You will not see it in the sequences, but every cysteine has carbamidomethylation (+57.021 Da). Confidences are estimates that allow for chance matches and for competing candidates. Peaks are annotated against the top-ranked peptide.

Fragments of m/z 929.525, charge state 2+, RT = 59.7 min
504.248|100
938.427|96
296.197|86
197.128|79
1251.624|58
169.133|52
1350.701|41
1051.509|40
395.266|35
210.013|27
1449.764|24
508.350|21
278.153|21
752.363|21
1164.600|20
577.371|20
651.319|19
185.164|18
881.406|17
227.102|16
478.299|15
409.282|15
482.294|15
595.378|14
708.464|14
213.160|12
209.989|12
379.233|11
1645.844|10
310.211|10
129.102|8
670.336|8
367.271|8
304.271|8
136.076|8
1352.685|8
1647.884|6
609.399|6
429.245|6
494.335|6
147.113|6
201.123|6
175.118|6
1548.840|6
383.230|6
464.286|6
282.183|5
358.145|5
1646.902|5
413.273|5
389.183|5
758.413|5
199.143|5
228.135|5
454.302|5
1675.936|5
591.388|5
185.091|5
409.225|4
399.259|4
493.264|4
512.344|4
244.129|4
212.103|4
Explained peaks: 129.102 y1-H2O, 147.113 y1, 169.133 internal-VP-CO, 185.164 a2, 197.128 internal-VP, 199.143 internal-VV, 201.123 internal-SL, 213.160 b2, 227.102 internal-PE, 278.153 y2, 296.197 internal-VPV, 310.211 b3, 358.145 internal-PEM, 389.183 y3-H2O, 395.266 internal-VPVV, 399.259 internal-VVSL, 409.282 b4, 413.273 internal-VSLL, 482.294 internal-PVVVS, 504.248 y4, 508.350 b5, 595.378 internal-PVVVSL, 651.319 y5, 752.363 y6, 881.406 y7, 938.427 y8, 1051.509 y9, 1164.600 y10, 1251.624 y11, 1350.701 y12, 1449.764 y13, 1548.840 y14
Sequence: LVPVVVSLLGETFPEMK - firm, 99%
PTMs: none
Formula: C87H144N18O24S
Calculated monoisotopic mass: 1857.0322 Da
Share of listed intensity explained: 78%
Source protein: Alanine--tRNA ligase (TGGT1_219540, S7WHV1)
Residues: 612-628
Protein's organism: Toxoplasma gondii
Measured neutral mass: 1857.035 Da
Order taken from the database: L1-V2, P14-E15

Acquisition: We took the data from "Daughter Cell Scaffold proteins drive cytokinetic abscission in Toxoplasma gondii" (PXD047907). Sample source (organism): Toxoplasma gondii GT1. Recorded for this sample: material: tachyzoites. The proteins underwent trypsin digestion. What were the spectra measured on? Q Exactive.